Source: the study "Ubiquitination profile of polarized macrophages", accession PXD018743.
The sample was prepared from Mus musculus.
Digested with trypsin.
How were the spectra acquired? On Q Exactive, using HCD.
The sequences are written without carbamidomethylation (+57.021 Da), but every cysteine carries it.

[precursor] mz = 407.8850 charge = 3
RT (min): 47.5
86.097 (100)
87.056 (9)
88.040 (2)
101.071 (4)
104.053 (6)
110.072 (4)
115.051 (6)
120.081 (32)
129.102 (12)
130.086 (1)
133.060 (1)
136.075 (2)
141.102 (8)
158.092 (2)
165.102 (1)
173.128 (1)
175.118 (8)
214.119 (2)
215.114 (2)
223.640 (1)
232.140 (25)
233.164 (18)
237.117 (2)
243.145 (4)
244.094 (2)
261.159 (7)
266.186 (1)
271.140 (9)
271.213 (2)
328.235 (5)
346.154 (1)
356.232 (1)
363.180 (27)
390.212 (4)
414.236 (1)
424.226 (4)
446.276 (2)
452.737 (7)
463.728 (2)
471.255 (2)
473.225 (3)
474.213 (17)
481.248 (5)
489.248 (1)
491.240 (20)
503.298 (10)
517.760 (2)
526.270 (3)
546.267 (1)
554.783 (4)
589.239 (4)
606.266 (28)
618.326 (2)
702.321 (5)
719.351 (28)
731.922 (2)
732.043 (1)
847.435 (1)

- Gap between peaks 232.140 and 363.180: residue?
  The observed gap, 131.040, agrees with the residue mass of methionine (M), 131.040.

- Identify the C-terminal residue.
  R, that is, arginine.

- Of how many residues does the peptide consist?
  Its length is 9 residues.

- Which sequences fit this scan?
  IFK[GG]IDQMGR (firm, 99%)

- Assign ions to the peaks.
  175.118 -> y1 | 232.140 -> y2 | 363.180 -> y3 | 491.240 -> y4 | 606.266 -> y5 | 719.351 -> y6 | 481.248 -> y7^2+ | 554.783 -> y8^2+ | 261.159 -> b2 | 503.298 -> b3 | 158.092 -> y1-NH3 | 215.114 -> y2-NH3 | 346.154 -> y3-NH3 | 474.213 -> y4-NH3 | 589.239 -> y5-NH3 | 702.321 -> y6-NH3 | 546.267 -> y8-NH3^2+ | 233.164 -> a2 | 244.094 -> internal-DQ | 328.235 -> internal-K[GG]I-CO | 356.232 -> internal-K[GG]I | 390.212 -> internal-FK[GG] | 471.255 -> internal-K[GG]ID | 618.326 -> internal-FK[GG]ID | 86.097 -> L/I immonium | 88.040 -> D immonium | 101.071 -> Q immonium | 104.053 -> M immonium | 120.081 -> F immonium

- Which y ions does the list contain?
  y1, y2, y3, y4, y5, y6, y7 and y8.

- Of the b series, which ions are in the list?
  b2 and b3.

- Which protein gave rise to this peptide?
  Growth hormone-inducible transmembrane protein (Ghitm, Q91VC9), residues 75 to 83.